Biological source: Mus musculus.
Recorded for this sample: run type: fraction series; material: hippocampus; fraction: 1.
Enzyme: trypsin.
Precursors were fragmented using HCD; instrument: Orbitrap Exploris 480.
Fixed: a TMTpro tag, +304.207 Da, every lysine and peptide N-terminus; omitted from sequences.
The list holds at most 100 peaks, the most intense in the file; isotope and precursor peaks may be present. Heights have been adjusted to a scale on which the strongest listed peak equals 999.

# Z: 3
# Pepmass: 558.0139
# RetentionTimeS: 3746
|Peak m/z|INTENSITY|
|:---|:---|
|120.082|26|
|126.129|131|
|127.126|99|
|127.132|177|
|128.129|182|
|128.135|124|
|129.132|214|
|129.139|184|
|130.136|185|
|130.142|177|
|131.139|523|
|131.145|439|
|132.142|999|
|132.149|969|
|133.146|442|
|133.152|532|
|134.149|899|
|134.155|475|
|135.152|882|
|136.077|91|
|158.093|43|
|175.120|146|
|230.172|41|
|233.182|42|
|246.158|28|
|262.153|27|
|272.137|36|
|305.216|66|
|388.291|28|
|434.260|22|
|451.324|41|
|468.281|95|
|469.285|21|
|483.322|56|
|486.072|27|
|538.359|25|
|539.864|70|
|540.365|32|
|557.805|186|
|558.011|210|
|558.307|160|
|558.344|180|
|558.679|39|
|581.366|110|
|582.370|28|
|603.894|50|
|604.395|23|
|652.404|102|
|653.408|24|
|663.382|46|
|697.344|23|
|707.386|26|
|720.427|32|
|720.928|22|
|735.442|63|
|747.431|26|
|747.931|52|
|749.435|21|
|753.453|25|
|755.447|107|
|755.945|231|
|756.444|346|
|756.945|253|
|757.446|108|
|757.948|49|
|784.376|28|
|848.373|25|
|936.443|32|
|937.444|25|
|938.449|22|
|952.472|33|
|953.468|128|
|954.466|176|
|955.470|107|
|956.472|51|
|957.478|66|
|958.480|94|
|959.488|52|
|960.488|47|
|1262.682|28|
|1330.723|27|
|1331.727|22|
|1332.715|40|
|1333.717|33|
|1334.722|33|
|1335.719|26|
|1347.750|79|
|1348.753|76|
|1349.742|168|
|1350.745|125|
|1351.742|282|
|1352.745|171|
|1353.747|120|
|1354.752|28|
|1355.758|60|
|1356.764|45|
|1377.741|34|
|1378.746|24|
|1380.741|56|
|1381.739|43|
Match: EKVIQYQR
Est. probability: 0.90
Modified residues: only the fixed ones
Monoisotopic mass: 1670.9965 Da
Backbone bonds with an ion: 5 of 7
Protein: Leucine zipper putative tumor suppressor 1 (Lzts1, P60853)
Neutral mass: 1671.020 Da
Residues whose order the peaks leave open: K2-V3, Y6-Q7
Peak annotations:
reporter ion 126.129
reporter ion 127.126
reporter ion 127.132
reporter ion 128.129
reporter ion 128.135
reporter ion 129.132
reporter ion 129.139
reporter ion 130.136
reporter ion 130.142
reporter ion 131.139
reporter ion 131.145
reporter ion 132.142
reporter ion 132.149
reporter ion 133.146
reporter ion 133.152
reporter ion 134.149
reporter ion 134.155
reporter ion 135.152
imm(Y) 136.077
y1-NH3 158.093
y1 175.120
whole tag 305.216
b1 434.260
b3^2 483.322
b4^2 539.864
b4^2+i 540.365
p^3 558.011
p^3+i 558.344
p^3+2i 558.679
b5^2 603.894
b5^2+i 604.395
y5 707.386